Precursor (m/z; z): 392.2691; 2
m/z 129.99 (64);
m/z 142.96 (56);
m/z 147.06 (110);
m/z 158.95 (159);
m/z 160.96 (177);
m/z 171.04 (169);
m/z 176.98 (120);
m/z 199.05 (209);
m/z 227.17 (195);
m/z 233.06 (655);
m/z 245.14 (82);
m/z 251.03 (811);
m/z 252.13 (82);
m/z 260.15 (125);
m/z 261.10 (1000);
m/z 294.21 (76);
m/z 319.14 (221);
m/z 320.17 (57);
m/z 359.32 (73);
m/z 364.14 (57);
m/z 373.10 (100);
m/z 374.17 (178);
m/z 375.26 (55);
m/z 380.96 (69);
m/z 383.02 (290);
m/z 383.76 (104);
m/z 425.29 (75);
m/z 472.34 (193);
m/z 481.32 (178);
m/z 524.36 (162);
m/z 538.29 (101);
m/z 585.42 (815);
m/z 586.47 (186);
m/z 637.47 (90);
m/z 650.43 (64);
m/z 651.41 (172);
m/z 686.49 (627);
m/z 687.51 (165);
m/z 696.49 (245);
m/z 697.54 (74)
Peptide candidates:
1) PTLLVLK	0.99
Modifications: none
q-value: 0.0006
From protein: Thioredoxin (trxA, P14949)
Protein's organism: Bacillus subtilis
Stretches of unproven order: none
Fragment annotation: 129.99 (y1-NH3), 147.06 (y1), 171.04 (a2), 199.05 (b2), 260.15 (y2), 294.21 (b3-H2O), 359.32 (y3), 425.29 (b4), 472.34 (y4), 524.36 (b5), 585.42 (y5), 586.47 (y5 13C), 637.47 (b6), 686.49 (y6), 687.51 (y6 13C)

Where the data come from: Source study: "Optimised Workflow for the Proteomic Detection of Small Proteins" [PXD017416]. Organism: Bacillus subtilis subsp. subtilis str. 168. Recorded for this sample: strain: 168 trp+; material: cells (intracellular proteins); extract: Lys-C digest; method: LTQ Orbitrap Elite, CID. Frag. method: CID. Fragment tolerance: 0.5 m/z.